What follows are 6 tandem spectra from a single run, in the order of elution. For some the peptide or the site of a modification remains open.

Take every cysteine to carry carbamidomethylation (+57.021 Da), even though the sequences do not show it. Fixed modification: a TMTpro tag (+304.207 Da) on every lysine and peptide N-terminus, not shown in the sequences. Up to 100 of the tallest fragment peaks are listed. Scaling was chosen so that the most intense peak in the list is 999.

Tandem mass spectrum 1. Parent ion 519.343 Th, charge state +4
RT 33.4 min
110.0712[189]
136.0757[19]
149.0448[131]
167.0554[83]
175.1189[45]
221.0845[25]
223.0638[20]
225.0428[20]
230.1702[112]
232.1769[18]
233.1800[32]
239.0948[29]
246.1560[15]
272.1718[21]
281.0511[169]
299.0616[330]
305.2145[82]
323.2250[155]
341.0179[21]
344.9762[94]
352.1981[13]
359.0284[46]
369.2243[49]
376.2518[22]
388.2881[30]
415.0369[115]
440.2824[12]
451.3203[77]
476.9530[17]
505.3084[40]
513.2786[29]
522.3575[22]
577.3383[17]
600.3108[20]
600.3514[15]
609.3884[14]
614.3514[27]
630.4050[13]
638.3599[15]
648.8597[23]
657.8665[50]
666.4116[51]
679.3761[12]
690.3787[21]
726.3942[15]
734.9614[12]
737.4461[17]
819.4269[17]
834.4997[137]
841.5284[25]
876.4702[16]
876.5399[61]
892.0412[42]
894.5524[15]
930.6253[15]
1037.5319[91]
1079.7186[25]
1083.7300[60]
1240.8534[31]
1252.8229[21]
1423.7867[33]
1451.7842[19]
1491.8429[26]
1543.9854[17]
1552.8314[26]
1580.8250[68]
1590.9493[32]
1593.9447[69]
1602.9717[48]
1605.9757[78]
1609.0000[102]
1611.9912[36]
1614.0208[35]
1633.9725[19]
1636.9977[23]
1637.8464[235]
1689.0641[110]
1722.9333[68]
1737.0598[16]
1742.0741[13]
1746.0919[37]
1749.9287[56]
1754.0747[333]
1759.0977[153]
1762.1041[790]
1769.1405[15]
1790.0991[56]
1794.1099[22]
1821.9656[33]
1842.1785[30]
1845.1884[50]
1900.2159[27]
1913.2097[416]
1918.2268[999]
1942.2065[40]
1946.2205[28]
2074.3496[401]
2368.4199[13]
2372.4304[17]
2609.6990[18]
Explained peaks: {"y1": 451.3203, "y2": 522.3575, "y3": 609.3884, "y4": 666.4116, "y5": 737.4461, "y5²⁺": 369.2243, "y6": 834.4997, "b1": 376.2518, "b3": 1240.8534, "precursor": 2074.3496, "tag ion": 305.2145}
Best hit: AKKPAGSAK
Confidence in the match: strong, 90%
Calculated mass: 2073.3416 Da
Intensity explained: 12%
Cleavages seen: 7 of 8
Organism: Rattus norvegicus
Precursor neutral mass: 2073.343 Da
Order taken from the database: none

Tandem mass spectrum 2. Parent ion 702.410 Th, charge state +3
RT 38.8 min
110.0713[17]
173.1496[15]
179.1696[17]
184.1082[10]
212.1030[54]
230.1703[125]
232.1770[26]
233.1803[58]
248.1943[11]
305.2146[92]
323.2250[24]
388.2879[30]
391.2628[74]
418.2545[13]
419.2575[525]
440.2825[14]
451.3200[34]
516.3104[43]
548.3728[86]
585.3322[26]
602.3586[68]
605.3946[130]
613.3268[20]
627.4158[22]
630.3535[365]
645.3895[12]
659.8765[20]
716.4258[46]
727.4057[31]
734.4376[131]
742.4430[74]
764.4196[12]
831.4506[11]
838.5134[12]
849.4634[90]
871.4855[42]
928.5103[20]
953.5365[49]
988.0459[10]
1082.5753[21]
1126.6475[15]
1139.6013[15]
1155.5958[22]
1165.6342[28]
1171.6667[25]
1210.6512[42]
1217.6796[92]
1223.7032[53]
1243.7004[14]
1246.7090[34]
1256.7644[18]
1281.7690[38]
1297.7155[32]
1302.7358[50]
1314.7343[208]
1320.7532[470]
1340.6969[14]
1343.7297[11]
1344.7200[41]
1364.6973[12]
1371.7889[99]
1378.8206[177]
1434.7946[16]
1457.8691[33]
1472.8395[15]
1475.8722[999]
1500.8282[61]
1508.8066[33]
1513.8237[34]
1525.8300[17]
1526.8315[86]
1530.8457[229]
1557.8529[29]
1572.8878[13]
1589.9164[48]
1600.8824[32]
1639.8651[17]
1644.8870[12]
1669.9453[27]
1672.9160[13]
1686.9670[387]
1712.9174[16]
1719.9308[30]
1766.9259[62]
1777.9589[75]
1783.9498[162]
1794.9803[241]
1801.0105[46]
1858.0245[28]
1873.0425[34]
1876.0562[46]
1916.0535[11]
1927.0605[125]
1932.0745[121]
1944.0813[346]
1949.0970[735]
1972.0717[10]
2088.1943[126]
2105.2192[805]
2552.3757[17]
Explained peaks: {"y1": 451.3200, "y2": 548.3728, "y3": 605.3946, "y4": 734.4376, "y5": 849.4634, "y6": 1281.7690, "y7": 1378.8206, "y8": 1475.8722, "y9": 1589.9164, "y10": 1686.9670, "b1": 419.2575, "b2": 516.3104, "b3": 630.3535, "b4": 727.4057, "b6": 1256.7644, "b7": 1371.7889, "b8": 1500.8282, "b9": 1557.8529, "y4-H2O": 716.4258, "y5-H2O": 831.4506, "y8-H2O": 1457.8691, "y9-NH3": 1572.8878, "y10-NH3": 1669.9453, "b3-NH3": 613.3268, "a1": 391.2628, "a3": 602.3586, "a8": 1472.8395, "precursor": 2105.2192, "int PPK": 627.4158, "int PKD": 645.3895, "int PPKD": 742.4430, "int PNPPK": 838.5134, "int PPKDE": 871.4855, "int PPKDEG": 928.5103, "int PNPPKD": 953.5365, "tag ion": 305.2146}
Best hit: NPNPPKDEGPK
Confidence in the match: very strong, 99%
Calculated mass: 2104.2098 Da
Intensity explained: 52%
Cleavages seen: 10 of 10
Precursor neutral mass: 2104.208 Da
Order taken from the database: none

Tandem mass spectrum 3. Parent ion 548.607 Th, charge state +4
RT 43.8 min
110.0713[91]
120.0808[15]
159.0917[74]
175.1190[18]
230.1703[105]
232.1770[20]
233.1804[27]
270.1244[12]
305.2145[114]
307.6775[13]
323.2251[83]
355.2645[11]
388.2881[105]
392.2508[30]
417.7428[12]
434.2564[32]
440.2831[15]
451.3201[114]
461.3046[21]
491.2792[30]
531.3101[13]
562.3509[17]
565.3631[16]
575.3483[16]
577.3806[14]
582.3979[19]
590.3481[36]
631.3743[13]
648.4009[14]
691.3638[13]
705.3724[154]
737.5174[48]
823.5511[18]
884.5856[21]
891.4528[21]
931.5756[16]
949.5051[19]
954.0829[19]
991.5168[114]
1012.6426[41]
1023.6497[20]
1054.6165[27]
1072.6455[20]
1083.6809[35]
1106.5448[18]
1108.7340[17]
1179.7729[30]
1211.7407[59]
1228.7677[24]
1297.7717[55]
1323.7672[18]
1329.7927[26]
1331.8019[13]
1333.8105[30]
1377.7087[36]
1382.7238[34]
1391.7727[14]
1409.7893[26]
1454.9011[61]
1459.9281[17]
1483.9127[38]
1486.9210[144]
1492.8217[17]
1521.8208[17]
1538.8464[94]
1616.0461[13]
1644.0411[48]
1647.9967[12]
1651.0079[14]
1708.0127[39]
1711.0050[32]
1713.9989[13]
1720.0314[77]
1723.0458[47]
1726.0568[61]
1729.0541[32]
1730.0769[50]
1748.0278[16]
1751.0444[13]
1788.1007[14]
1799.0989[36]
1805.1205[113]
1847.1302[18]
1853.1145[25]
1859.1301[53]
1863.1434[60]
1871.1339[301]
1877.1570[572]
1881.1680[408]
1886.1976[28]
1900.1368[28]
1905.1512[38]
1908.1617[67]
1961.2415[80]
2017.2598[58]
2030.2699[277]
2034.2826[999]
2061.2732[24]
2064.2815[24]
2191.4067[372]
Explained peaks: {"y1": 451.3201, "y4": 1108.7340, "y5": 1179.7729, "y7": 1454.9011, "b1": 737.5174, "b2": 884.5856, "b3": 1012.6426, "b4": 1083.6809, "b5": 1211.7407, "b6": 1644.0411, "a6": 1616.0461, "precursor": 2191.4067, "immonium F": 120.0808, "tag ion": 305.2145}
Best hit: KFQAQKPK
Confidence in the match: strong, 90%
Calculated mass: 2190.3995 Da
Intensity explained: 15%
Cleavages seen: 7 of 7
Precursor neutral mass: 2190.399 Da
Order taken from the database: none

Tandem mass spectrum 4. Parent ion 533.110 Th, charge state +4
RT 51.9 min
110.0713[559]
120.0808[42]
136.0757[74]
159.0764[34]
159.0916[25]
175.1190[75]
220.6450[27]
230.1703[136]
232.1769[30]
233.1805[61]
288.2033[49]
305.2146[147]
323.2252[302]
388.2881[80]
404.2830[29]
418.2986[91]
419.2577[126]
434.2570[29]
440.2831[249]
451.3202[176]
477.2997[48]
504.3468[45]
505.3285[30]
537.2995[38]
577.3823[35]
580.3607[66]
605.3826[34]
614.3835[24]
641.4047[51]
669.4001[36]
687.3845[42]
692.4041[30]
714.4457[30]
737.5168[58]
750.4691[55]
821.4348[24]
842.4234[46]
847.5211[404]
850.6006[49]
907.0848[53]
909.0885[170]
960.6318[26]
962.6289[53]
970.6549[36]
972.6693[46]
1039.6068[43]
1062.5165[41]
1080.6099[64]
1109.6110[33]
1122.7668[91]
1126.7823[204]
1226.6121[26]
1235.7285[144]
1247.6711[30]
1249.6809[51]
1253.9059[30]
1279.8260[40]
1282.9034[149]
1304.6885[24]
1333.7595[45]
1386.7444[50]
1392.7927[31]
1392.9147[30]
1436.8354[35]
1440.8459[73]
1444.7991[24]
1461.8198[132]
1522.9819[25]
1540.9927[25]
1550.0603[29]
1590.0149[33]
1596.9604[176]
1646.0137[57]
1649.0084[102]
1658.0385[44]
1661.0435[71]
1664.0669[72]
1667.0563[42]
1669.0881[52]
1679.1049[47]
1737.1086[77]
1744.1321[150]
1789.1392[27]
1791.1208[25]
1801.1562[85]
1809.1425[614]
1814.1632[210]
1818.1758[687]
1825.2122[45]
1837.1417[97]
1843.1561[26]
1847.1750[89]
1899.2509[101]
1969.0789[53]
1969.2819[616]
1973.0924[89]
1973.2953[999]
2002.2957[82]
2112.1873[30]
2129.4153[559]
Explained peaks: {"y1": 451.3202, "y2": 580.3607, "y4": 750.4691, "y5": 847.5211, "y6": 1279.8260, "y7": 1392.9147, "b1": 737.5168, "b2": 850.6006, "b3": 1282.9034, "b6": 1550.0603, "b7": 1679.1049, "precursor": 2129.4153, "tag ion": 305.2146}
Best hit: KLKPGLEK
Confidence in the match: strong, 90%
Calculated mass: 2128.4090 Da
Intensity explained: 17%
Cleavages seen: 6 of 7
Organism: Rattus norvegicus
Precursor neutral mass: 2128.411 Da
Order taken from the database: G5-L6

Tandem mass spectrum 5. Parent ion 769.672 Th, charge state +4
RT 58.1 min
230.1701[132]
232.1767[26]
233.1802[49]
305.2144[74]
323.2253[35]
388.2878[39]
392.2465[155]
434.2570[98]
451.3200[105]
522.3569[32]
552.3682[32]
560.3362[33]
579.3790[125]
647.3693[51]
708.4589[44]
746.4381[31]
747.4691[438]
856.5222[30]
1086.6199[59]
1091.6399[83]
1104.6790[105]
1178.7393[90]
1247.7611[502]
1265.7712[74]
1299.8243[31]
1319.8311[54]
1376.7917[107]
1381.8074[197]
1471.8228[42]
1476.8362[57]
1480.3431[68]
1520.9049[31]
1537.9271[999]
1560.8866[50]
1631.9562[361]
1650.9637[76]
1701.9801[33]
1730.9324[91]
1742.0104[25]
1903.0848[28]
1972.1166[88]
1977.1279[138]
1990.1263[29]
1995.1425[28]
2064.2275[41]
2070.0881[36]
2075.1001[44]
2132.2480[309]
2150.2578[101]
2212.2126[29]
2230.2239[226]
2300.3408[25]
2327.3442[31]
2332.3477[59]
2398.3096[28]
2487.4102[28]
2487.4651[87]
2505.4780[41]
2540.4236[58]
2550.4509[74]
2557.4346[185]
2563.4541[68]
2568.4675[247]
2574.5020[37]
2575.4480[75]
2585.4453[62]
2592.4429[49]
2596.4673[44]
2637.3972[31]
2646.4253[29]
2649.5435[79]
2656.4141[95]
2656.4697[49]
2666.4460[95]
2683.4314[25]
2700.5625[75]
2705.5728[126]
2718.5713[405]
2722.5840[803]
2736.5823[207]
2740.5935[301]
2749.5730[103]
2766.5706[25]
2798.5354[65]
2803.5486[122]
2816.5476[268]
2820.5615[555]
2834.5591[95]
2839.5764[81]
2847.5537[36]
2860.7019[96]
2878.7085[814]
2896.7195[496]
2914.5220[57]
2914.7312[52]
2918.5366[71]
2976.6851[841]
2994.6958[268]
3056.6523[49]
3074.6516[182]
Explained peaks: {"y1": 451.3200, "y2": 522.3569, "y3": 579.3790, "y5": 747.4691, "y11": 1730.9324, "b1": 392.2465, "b3": 560.3362, "b4": 647.3693, "b5": 746.4381, "b6": 1178.7393, "y8-H3PO4": 1319.8311, "b7-H3PO4": 1247.7611, "b10-H3PO4": 1560.8866, "b12-H3PO4": 2064.2275, "tag ion": 305.2144}
Best hit: SPASVKS[Phospho]PSEAKS[Phospho]PAGAK
Confidence in the match: moderate, 75%
Could also be: SPASVKSPS[Phospho]EAKS[Phospho]PAGAK - very weak, 20%
These differ only in where the modification sits.
Organism: Rattus norvegicus
Precursor neutral mass: 3074.659 Da

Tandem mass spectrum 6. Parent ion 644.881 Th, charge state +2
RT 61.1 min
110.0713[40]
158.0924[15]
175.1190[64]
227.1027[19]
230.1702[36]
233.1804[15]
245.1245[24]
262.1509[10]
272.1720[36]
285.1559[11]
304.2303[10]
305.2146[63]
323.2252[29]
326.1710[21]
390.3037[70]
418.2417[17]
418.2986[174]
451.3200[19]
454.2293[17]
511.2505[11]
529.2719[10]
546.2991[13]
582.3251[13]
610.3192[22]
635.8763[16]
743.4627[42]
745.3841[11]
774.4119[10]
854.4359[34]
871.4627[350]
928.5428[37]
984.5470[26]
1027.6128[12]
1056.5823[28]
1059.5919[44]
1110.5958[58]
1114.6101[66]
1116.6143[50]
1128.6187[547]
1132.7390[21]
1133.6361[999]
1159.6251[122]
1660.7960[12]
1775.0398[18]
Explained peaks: {"y1": 175.1190, "y2": 262.1509, "y4": 418.2417, "y5": 546.2991, "y7": 774.4119, "y8": 871.4627, "b1": 418.2986, "b4": 743.4627, "b6": 928.5428, "b7": 1027.6128, "y1-NH3": 158.0924, "y2-NH3": 245.1245, "y5-NH3": 529.2719, "y8-NH3": 854.4359, "a1": 390.3037, "precursor-H2O²⁺": 635.8763, "int VQG": 285.1559, "int PEV": 326.1710, "int PEVQ": 454.2293, "int PEVQG": 511.2505, "int PEVQGV": 610.3192, "tag ion": 305.2146}
Best hit: LPEVQGVSR
Confidence in the match: very strong, 99%
Calculated mass: 1287.7471 Da
Intensity explained: 32%
Cleavages seen: 7 of 8
Organism: Rattus norvegicus
Precursor neutral mass: 1287.747 Da
Order taken from the database: E3-V4

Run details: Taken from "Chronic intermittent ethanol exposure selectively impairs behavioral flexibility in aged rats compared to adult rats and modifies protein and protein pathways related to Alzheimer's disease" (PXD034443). Organism(s): Rattus norvegicus. Recorded for this sample: material: hippocampus; time: young adult (8 weeks old at start); tmt mix: ethanol gavage and water gavage rats; fraction: 2. Digestion was done with trypsin. Instrument | Q Exactive HF.